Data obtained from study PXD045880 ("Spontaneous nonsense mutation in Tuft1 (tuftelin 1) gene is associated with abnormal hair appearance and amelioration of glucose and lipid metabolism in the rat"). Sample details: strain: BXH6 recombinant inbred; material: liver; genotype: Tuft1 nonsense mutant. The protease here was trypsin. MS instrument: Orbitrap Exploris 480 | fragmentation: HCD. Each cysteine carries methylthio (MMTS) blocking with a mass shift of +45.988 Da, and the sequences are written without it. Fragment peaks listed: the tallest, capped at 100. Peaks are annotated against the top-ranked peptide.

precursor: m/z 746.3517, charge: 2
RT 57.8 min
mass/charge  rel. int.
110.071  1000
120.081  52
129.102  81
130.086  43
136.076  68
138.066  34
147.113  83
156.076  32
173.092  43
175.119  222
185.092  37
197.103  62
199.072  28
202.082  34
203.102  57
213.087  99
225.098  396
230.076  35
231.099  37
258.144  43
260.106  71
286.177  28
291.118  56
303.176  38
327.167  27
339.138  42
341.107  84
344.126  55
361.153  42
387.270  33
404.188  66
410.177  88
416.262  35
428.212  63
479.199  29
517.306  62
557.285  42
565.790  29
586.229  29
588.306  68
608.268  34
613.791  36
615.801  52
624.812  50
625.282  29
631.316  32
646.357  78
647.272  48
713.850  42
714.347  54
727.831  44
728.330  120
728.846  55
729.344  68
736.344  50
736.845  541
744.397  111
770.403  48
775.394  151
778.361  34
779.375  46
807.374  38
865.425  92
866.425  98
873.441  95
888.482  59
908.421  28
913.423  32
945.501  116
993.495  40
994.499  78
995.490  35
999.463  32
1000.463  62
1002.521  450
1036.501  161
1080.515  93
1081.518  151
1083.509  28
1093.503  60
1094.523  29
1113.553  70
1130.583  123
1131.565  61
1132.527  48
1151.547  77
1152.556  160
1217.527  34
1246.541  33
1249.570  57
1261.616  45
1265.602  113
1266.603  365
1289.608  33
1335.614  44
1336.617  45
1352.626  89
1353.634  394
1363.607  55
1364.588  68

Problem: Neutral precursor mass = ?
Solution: That works out to 1490.689 Da: (m/z − 1.00728) × 2.

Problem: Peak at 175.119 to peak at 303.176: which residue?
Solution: The difference is 128.057, which corresponds to glutamine (Q), residue mass 128.059.

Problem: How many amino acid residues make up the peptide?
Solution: 13 residues.

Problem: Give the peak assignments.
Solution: y1 +R (175.12) | y2 +Q (303.18) | y3 +L (416.26) | y4 +T (517.31) | y5 +E (646.36) | y6 +E (775.39) | y7 +L (888.48) | y8 +G (945.50) | y9 +G (1002.52) | y10 +Q (1130.58) | y10 2+ (565.79) | y11 +M (1261.62) | y11 2+ (631.32) | b2 +ET (231.10) | y10-NH3 (1113.55) | y10-NH3 2+ (557.29) | b2-H2O (213.09) | b3-H2O (344.13) | b6-H2O (586.23) | a2 (203.10) | internal TMQ (361.15)

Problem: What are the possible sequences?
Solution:
* ETMQGGLEETLQR: highly likely, 90%